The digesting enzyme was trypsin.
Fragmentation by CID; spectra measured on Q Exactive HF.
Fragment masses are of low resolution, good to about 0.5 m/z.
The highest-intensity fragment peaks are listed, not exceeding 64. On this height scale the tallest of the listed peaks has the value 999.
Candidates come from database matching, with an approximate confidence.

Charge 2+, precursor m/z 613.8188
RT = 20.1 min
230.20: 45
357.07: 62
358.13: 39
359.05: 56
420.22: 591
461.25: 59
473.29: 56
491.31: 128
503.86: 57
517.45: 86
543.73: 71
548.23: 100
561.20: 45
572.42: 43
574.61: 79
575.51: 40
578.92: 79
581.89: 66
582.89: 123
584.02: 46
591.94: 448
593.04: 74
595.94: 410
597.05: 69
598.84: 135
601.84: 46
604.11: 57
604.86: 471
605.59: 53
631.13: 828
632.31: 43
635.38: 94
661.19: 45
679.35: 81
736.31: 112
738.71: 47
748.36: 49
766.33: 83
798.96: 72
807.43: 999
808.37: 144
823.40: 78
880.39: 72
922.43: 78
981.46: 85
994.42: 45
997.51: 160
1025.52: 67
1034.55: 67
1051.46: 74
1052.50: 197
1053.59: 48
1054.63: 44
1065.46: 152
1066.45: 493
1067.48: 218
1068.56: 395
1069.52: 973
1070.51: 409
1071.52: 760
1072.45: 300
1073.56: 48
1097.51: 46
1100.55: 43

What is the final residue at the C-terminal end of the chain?
Arginine, written R.

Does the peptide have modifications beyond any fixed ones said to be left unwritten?
Yes, a TMTpro tag on the N-terminus.

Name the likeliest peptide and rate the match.
(tmtpro)-DATSSGGTAR
How sure: confident, 99%

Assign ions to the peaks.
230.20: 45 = ?
357.07: 62 = ?
358.13: 39 = ?
359.05: 56 = ?
420.22: 591 = b1
461.25: 59 = y5
473.29: 56 = b2-H2O
491.31: 128 = b2
503.86: 57 = ?
517.45: 86 = ?
543.73: 71 = ?
548.23: 100 = y6
561.20: 45 = ?
572.42: 43 = ?
574.61: 79 = ?
575.51: 40 = ?
578.92: 79 = ?
581.89: 66 = ?
582.89: 123 = ?
584.02: 46 = ?
591.94: 448 = ?
593.04: 74 = ?
595.94: 410 = ?
597.05: 69 = ?
598.84: 135 = ?
601.84: 46 = ?
604.11: 57 = ?
604.86: 471 = parent-H2O^2
605.59: 53 = ?
631.13: 828 = ?
632.31: 43 = ?
635.38: 94 = y7
661.19: 45 = ?
679.35: 81 = b4
736.31: 112 = y8
738.71: 47 = ?
748.36: 49 = b5-H2O
766.33: 83 = b5
798.96: 72 = ?
807.43: 999 = y9
808.37: 144 = y9 13C
823.40: 78 = b6
880.39: 72 = b7
922.43: 78 = ?
981.46: 85 = b8
994.42: 45 = ?
997.51: 160 = ?
1025.52: 67 = ?
1034.55: 67 = b9-H2O
1051.46: 74 = ?
1052.50: 197 = b9
1053.59: 48 = b9 13C
1054.63: 44 = ?
1065.46: 152 = ?
1066.45: 493 = ?
1067.48: 218 = ?
1068.56: 395 = ?
1069.52: 973 = ?
1070.51: 409 = ?
1071.52: 760 = ?
1072.45: 300 = ?
1073.56: 48 = ?
1097.51: 46 = ?
1100.55: 43 = ?

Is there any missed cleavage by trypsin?
None.

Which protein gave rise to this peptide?
Phosphatase and actin regulator 4 (PHACTR4, Q8IZ21), residues 188 to 197.